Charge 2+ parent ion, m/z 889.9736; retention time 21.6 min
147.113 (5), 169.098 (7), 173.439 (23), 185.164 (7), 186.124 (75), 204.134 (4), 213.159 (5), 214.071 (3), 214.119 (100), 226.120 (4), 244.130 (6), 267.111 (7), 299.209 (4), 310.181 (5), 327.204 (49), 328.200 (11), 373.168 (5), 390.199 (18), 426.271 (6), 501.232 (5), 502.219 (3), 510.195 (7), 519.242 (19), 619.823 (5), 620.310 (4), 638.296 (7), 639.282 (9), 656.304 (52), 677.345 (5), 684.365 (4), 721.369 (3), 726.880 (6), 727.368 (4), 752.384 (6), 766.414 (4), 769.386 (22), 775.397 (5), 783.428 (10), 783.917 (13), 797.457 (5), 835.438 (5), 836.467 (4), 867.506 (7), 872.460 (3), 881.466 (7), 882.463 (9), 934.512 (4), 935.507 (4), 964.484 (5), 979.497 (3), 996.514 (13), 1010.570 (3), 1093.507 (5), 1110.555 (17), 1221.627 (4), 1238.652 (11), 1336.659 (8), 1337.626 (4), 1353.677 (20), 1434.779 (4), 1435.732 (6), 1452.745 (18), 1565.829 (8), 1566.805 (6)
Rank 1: NVIVDKNNIIHENEK
Match confidence: 0.99
Mods: none; Precursor error: +0.2 ppm; Explained intensity: 79%; Bonds covered: 12 of 14; Neutral mass: 1777.933 Da
Assigned peaks:
  147.113 y1
  185.164 VI-CO internal
  186.124 a2
  213.159 VI internal
  214.119 b2
  244.130 DK internal
  267.111 HE internal
  299.209 a3
  310.181 b3-NH3
  327.204 b3
  373.168 y3-NH3
  390.199 y3
  426.271 b4
  501.232 y4-H2O
  502.219 y4-NH3
  510.195 HENE internal
  519.242 y4
  619.823 y10²⁺
  638.296 y5-H2O
  639.282 y5-NH3
  656.304 y5
  677.345 y11²⁺
  726.880 y12²⁺
  766.414 b7-NH3
  769.386 y6
  783.428 b7
  881.466 prec-NH3²⁺
  882.463 y7
  979.497 y8-NH3
  996.514 y8
  1010.570 b9
  1110.555 y9
  1221.627 y10-NH3
  1238.652 y10
  1336.659 y11-NH3
  1353.677 y11
  1435.732 y12-NH3
  1452.745 y12
  1565.829 y13

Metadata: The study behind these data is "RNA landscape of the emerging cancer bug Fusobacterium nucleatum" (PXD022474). Biological source: Fusobacterium nucleatum subsp. nucleatum ATCC 23726. Experimental condition: strain: ATCC 23726. Peptides were produced with trypsin as the protease. Setup: Orbitrap Fusion, HCD.